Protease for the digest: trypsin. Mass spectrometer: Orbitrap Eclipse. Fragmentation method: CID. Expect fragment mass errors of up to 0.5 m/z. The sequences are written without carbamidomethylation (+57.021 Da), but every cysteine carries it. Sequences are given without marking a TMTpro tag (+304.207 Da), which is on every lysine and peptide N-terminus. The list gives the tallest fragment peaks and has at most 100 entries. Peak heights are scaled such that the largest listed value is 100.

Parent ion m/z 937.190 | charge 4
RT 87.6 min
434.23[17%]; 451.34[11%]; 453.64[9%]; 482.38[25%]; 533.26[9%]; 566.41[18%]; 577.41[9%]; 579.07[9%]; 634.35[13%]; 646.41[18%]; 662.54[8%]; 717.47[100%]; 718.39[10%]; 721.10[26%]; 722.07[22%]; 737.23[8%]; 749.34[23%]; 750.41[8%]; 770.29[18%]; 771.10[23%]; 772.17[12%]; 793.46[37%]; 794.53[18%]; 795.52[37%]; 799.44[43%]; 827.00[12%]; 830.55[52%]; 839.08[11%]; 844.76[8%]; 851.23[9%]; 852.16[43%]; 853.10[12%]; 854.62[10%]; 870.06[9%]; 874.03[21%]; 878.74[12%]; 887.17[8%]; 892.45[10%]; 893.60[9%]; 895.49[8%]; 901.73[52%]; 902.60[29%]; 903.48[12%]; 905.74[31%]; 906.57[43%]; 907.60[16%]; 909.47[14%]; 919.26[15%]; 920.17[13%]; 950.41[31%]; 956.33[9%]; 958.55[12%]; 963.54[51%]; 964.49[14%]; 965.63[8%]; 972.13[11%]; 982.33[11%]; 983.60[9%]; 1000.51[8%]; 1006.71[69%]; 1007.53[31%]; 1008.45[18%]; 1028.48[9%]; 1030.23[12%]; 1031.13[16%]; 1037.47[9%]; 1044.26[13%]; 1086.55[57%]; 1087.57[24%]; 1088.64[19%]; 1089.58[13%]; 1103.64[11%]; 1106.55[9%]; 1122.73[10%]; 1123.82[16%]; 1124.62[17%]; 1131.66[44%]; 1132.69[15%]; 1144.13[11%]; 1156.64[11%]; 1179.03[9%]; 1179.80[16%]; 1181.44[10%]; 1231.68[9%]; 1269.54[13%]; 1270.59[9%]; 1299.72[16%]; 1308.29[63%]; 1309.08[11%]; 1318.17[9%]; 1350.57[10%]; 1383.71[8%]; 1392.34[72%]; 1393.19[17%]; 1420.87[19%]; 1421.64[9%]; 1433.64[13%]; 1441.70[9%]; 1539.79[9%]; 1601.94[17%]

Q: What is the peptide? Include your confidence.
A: EVIFLGPAPACPEAWGSPEPGPAESSADMDGSGR, very high, 99%

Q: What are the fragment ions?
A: b1 434.23, b2 533.26, b3 646.41, y15²⁺ 717.47, y7 737.23, b4 793.46, b4 13C 794.53, y17²⁺ 830.55, y18²⁺ 874.03, y9 895.49, b5 906.57, b5 13C 907.60, b6 963.54, b6 13C 964.49, y10 982.33, y21²⁺ 1031.13, b17²⁺ 1044.26, b8 1131.66, b8 13C 1132.69, y23²⁺ 1144.13, b10 1299.72, y26²⁺ 1308.29, b23²⁺ 1318.17, y28²⁺ 1392.34, y29²⁺ 1420.87, y15 1433.64, b11-H2O 1441.70

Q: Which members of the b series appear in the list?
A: b1, b2, b3, b4, b5, b6, b8, b10, b17 and b23.

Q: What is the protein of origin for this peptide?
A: Synemin (SYNM, O15061), residues 1186 to 1219.